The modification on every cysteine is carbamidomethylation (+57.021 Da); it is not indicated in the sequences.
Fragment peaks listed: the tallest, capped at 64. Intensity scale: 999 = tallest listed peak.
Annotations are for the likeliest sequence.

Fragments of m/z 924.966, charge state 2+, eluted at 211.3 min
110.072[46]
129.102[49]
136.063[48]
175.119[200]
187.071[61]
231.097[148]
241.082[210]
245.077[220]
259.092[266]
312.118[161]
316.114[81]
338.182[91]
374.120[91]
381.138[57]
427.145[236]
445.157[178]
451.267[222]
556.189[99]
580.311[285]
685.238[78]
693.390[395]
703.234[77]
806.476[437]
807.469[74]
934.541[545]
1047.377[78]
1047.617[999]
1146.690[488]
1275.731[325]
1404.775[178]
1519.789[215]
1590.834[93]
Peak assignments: 175.119: y1 | 338.182: y2 | 451.267: y3 | 580.311: y4 | 693.390: y5 | 806.476: y6 | 934.541: y7 | 1047.617: y8 | 1146.690: y9 | 1275.731: y10 | 1404.775: y11 | 1519.789: y12 | 1590.834: y13 | 259.092: b2 | 445.157: b4 | 703.234: b6 | 241.082: b2-H2O | 312.118: b3-H2O | 427.145: b4-H2O | 556.189: b5-H2O | 685.238: b6-H2O | 231.097: a2 | 187.071: int(AD) | 245.077: int(DE) | 316.114: int(EAD) | 374.120: int(DEE)
ID: EEADEEVLQILELYR
Confidence: 99%
Mods: none
Chemical formula: C81H129N19O30
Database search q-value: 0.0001
Observed mass: 1847.917 Da
Order taken from the database: none

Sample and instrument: The protease here was trypsin. Analysis was carried out on Q Exactive.